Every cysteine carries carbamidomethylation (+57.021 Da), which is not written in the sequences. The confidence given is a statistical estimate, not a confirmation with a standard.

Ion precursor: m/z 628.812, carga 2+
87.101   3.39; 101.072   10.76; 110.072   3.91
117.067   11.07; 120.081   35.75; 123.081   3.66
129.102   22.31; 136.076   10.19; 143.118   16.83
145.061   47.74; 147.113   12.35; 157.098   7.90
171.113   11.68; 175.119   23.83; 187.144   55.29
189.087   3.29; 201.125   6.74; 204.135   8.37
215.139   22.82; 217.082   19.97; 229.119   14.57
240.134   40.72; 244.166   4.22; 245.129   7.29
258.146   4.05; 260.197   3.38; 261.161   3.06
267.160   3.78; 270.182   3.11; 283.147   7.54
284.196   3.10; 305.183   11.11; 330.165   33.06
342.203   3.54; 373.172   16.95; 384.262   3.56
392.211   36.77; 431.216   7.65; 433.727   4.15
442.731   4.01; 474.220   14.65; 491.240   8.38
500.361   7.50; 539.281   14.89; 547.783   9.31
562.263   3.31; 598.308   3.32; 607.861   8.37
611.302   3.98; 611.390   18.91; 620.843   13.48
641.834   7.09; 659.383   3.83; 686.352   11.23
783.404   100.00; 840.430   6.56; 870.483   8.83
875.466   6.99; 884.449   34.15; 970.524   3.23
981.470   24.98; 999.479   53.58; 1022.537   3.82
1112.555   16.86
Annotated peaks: 117.07 [a1], 120.08 [F immonium], 129.10 [y1-H2O], 145.06 [b1], 147.11 [y1], 189.09 [internal ST], 201.13 [internal LD-CO], 204.14 [y2], 217.08 [internal DT], 229.12 [internal LD], 240.13 [b2-H2O], 245.13 [internal PF], 258.15 [b2], 305.18 [y3], 330.17 [internal LDT], 373.17 [b3], 392.21 [y4], 433.73 [y8-H2O++], 442.73 [y8++], 474.22 [b4], 491.24 [y9-H2O++], 539.28 [y5], 547.78 [y10-H2O++], 686.35 [y6], 783.40 [y7], 884.45 [y8], 981.47 [y9-H2O], 999.48 [y9], 1112.56 [y10]
Leading candidate: [Carbamyl]-TLDTPFFSTGK
Est. probability: 0.99
Mods: carbamylation on the N-terminus | Elemental formula: C57H85N13O19 | Calculated mass: 1255.6085 Da | Explained intensity: 67% | Measured neutral mass: 1255.609 Da

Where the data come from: Organism of origin: Homo sapiens. Experimental condition: strain: U2OS; treatment: hydroxyurea; time: 24 h; extract: His10-SUMO-2 conjugate purification (denaturing). The protease used was trypsin. MS2 fragmentation method: HCD.